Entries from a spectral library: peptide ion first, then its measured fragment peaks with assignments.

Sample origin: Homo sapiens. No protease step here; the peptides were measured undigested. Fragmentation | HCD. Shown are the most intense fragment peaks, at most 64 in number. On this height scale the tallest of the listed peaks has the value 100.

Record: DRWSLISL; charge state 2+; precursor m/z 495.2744
102.490 (3)
107.407 (4)
109.059 (3)
118.455 (3)
120.080 (6)
128.110 (3)
130.065 (9)
131.479 (3)
132.102 (69) [y1+]
134.259 (3)
137.703 (3)
143.980 (3)
152.232 (3)
157.501 (3)
159.092 (8) [W immonium]
170.562 (3)
173.128 (29)
174.235 (3)
180.052 (3)
194.912 (3)
201.124 (19) [y2-H2O+]
214.106 (3)
219.134 (72) [y2+]
229.117 (6)
240.654 (3)
255.108 (16) [b2-NH3+]
257.089 (3)
272.135 (17) [b2+]
282.411 (4)
304.119 (4)
384.051 (14)
399.638 (3)
419.203 (6)
425.830 (6)
441.191 (7) [b3-NH3+]
458.214 (6) [b3+]
459.099 (6)
490.455 (3)
497.239 (4)
510.211 (8)
515.238 (5)
515.316 (6)
517.255 (11) [a4+]
527.240 (12) [b4-H2O+]
528.219 (7) [b4-NH3+]
535.310 (4)
543.305 (7) [internal RWSL]
545.246 (57) [b4+]
566.270 (37)
566.498 (5)
612.324 (3)
626.812 (3)
628.320 (10)
630.336 (100) [a5+]
657.349 (8)
658.331 (98) [b5+]
743.420 (61) [a6+]
759.793 (3)
771.411 (27) [b6+]
775.275 (3)
830.452 (13) [a7+]
840.448 (6)
858.446 (6) [b7+]
998.446 (4)
Estimated confidence: 99%